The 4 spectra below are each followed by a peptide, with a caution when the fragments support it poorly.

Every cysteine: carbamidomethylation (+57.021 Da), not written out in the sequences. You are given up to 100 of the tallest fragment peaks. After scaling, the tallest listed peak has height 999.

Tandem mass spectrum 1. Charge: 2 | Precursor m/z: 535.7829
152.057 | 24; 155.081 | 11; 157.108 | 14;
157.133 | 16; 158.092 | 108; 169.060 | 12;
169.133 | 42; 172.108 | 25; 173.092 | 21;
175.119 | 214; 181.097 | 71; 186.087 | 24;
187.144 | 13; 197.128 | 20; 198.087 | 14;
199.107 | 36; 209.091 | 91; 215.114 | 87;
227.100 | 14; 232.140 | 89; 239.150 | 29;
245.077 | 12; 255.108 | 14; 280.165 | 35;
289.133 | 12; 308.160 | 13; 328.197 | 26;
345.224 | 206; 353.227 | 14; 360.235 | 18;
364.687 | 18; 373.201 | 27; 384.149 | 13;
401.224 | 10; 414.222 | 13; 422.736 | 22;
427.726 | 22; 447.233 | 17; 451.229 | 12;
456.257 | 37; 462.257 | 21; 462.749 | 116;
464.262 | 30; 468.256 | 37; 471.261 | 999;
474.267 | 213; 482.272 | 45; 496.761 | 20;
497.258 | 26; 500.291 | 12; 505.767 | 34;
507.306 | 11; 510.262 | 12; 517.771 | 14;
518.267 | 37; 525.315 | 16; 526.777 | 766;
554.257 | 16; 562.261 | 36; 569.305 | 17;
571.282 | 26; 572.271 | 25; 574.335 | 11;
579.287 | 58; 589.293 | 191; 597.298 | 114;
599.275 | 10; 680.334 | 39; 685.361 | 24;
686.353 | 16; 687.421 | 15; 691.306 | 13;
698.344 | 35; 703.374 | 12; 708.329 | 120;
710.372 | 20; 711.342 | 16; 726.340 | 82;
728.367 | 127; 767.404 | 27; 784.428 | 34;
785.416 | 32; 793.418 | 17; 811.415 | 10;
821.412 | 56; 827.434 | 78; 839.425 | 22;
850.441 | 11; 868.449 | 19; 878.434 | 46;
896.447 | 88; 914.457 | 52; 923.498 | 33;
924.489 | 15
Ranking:
1) EPVRDELGR [near certain, 99%]
Cleavages seen: 8 of 8
Protein: Small ribosomal subunit protein uS9 (rspI, Q5LSS4)
Position in protein: 27-35
Precursor neutral mass: 1069.551 Da
Peak identities:
y1-H2O	157.108
y1-NH3	158.092
int. PV-CO	169.133
y1	175.119
int. PV	197.128
a2	199.107
b2-H2O	209.091
y2-NH3	215.114
b2	227.100
y2	232.140
int. DE	245.077
b3-H2O	308.160
y3-NH3	328.197
y3	345.224
int. PVR	353.227
y6-NH3^2	364.687
y6^2	373.201
y7-NH3^2	414.222
y7^2	422.736
y4-H2O	456.257
y8-H2O^2	462.257
y8-NH3^2	462.749
b4-H2O	464.262
int. PVRD	468.256
y8^2	471.261
y4	474.267
b4	482.272
prec-H2O^2	526.777
a5	569.305
y5-H2O	571.282
y5-NH3	572.271
b5-H2O	579.287
y5	589.293
b5	597.298
a6	698.344
b6-H2O	708.329
b6	726.340
y6-NH3	728.367
b7-H2O	821.412
y7-NH3	827.434
b7	839.425
a8	868.449
b8-H2O	878.434
b8	896.447
y8-H2O	923.498
y8-NH3	924.489

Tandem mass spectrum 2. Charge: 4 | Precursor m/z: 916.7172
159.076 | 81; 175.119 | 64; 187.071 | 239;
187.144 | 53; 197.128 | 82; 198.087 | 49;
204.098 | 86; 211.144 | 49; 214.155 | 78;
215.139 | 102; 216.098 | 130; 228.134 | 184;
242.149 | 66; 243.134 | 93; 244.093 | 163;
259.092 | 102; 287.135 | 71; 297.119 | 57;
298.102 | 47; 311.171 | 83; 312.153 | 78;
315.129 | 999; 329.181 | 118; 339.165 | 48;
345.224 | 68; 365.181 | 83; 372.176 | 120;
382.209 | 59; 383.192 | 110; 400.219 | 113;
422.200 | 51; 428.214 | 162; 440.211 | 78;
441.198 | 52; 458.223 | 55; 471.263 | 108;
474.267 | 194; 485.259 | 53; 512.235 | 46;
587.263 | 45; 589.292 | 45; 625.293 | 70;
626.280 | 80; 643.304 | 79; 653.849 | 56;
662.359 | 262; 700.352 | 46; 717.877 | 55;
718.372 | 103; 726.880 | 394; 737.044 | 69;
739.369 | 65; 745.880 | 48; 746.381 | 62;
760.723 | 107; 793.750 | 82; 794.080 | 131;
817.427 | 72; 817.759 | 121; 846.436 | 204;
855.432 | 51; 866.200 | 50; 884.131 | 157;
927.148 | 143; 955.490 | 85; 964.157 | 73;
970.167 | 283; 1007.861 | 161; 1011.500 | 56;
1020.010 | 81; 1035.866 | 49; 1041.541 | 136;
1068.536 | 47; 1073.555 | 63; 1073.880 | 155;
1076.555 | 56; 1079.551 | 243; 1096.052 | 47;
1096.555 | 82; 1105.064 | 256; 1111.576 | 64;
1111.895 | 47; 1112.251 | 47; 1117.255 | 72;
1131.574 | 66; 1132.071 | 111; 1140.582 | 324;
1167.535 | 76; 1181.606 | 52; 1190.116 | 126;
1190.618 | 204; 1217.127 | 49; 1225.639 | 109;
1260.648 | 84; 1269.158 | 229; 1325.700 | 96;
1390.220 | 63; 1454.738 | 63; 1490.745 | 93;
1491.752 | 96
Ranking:
1) ADQINTLEELSAVAGLESLAADEPREPVRDELGR [toss-up, 55%]
2) ADQINTLEELSAVAGLETVAADEPREPVRDELGR [toss-up, 45%]
Precursor neutral mass: 3662.840 Da
Peak identities under the best match:
a2	159.076
y1	175.119
b2	187.071
int. TL-CO	187.144
int. PV	197.128
int. NT-H2O	198.087
int. QI-CO	214.155
int. TL	215.139
int. NT	216.098
int. IN	228.134
int. QI	242.149
int. LE	243.134
int. DQ	244.093
int. EE	259.092
a3	287.135
b3-H2O	297.119
b3-NH3	298.102
int. INT-H2O	311.171
b3	315.129
int. INT	329.181
y3	345.224
int. LEE	372.176
a4	400.219
b4	428.214
int. NTLE	458.223
y8^2	471.263
y4	474.267
int. LEEL	485.259
y5	589.292
b6-H2O	625.293
b6-NH3	626.280
b6	643.304
y11-NH3^2	653.849
y11^2	662.359
y12-H2O^2	717.877
y12-NH3^2	718.372
y12^2	726.880
y20^3	737.044
b7-NH3	739.369
y21^3	760.723
y22^3	793.750
y22^3 M+1	794.080
y23^3	817.427
y23^3 M+1	817.759
y24^3	846.436
y15^2	855.432
y25^3	884.131
y26^3	927.148
y17^2	955.490
y27^3	970.167
y28^3	1007.861
y18-NH3^2	1011.500
y18^2	1020.010
y29^3	1041.541
y19^2	1076.555
y30^3	1079.551
y20-H2O^2	1096.052
y20-NH3^2	1096.555
y20^2	1105.064
y31^3	1117.255
y21-H2O^2	1131.574
y21-NH3^2	1132.071
y21^2	1140.582
y22-NH3^2	1181.606
y22^2	1190.116
y22^2 M+1	1190.618
y23-NH3^2	1217.127
y23^2	1225.639
y24-NH3^2	1260.648
y24^2	1269.158
y25^2	1325.700
y26^2	1390.220
y27^2	1454.738

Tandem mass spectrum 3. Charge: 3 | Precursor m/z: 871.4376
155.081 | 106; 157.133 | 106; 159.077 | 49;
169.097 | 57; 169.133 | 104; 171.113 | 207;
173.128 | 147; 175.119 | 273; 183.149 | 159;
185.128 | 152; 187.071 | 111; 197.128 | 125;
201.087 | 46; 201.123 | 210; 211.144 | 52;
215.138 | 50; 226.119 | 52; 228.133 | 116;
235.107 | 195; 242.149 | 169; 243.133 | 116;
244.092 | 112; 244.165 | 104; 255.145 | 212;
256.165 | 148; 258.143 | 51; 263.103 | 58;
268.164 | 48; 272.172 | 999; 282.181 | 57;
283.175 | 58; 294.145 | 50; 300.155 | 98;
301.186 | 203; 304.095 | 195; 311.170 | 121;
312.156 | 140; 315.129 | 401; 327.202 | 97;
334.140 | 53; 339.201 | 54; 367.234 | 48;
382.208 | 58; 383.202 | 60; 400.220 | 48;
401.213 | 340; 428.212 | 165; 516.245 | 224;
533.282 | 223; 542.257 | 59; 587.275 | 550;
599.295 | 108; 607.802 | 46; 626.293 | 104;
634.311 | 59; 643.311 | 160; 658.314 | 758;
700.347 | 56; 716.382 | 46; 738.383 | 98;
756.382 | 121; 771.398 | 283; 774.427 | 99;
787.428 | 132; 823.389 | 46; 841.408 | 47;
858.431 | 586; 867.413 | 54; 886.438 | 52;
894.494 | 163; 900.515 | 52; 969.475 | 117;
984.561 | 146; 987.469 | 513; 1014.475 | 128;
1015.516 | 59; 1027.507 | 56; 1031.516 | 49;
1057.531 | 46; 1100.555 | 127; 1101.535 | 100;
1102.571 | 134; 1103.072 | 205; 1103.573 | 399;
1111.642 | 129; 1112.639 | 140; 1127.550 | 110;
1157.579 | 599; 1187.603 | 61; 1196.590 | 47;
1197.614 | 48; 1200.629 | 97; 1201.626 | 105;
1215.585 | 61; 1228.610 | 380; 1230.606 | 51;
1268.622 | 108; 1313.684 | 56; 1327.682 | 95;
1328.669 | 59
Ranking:
1) ADQINTLEELSAVAGLESLAADEPR [near certain, 98%]
Cleavages seen: 21 of 24
Protein: Small ribosomal subunit protein uS9 (rspI, Q5LSS4)
Position in protein: 2-26
Precursor neutral mass: 2611.291 Da
Peak identities:
int. LA-CO	157.133
a2	159.077
int. AV	171.113
int. LS-CO	173.128
y1	175.119
int. LA	185.128
b2	187.071
int. TL-H2O	197.128
int. LS	201.123
int. TL	215.138
int. IN	228.133
int. QI	242.149
int. LE	243.133
int. DQ	244.092
y2-NH3	255.145
int. SAV	258.143
y2	272.172
y5^2	294.145
int. GLE	300.155
b3	315.129
y3-H2O	383.202
a4	400.220
y3	401.213
b4	428.212
y4	516.245
b5	542.257
y5	587.275
b6	643.311
y6	658.314
b7-H2O	738.383
b7	756.382
y7	771.398
y8-NH3	841.408
y8	858.431
b8-H2O	867.413
y9	987.469
b9	1014.475
y20-NH3^2	1027.507
y10	1100.555
b10	1127.550
y11	1157.579
b11-H2O	1196.590
y12	1228.610
y13	1327.682
Likely also present: AAIMEGLEPGGVAVLNADIAEADILR/3 at m/z 870.13, with b3 256.165, y7 787.428, y8 900.515, b10 969.475

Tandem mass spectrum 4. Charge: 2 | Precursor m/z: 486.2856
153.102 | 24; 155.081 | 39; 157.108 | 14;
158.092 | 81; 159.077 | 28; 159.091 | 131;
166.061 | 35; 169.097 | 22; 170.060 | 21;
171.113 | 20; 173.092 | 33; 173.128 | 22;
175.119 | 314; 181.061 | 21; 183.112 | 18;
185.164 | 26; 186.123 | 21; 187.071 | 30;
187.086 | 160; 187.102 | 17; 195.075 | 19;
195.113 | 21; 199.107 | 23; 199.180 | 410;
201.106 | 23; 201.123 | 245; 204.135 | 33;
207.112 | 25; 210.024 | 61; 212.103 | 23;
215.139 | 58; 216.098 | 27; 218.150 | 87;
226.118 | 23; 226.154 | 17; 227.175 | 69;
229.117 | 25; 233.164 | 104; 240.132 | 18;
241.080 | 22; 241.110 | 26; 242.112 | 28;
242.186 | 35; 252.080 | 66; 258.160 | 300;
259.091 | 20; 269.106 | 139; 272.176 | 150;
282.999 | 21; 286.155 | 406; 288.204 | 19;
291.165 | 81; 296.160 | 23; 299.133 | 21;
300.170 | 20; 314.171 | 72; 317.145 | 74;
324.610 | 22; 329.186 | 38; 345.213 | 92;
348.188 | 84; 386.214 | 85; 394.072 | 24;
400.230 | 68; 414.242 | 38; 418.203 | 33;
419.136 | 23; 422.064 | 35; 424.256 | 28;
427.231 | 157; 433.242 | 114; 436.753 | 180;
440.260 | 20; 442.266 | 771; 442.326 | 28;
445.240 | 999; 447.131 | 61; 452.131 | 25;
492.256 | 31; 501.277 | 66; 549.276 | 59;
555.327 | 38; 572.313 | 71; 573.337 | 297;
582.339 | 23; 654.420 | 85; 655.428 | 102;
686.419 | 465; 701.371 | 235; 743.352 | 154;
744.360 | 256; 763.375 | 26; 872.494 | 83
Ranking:
1) VWIKPGSGK [near certain, 99%]
Cleavages seen: 7 of 8
Protein: Small ribosomal subunit protein uS9 (rspI, Q5LSS4)
Position in protein: 49-57
Precursor neutral mass: 970.557 Da
Peak identities:
immonium W	159.091
y2-H2O	186.123
y2	204.135
int. PGS	242.112
a2	258.160
b2	286.155
y3	291.165
int. PGSG	299.133
y4	348.188
y5-H2O	427.231
y8^2	436.753
y5	445.240
y6-H2O	555.327
y6	573.337
y7	686.419
y8	872.494

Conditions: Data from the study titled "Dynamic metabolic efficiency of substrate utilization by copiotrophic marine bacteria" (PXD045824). Species in the dataset: Alteromonas macleodii and Ruegeria pomeroyi DSS-3. Protein digestion was performed with trypsin. Tandem mass spectra were obtained on Orbitrap Fusion.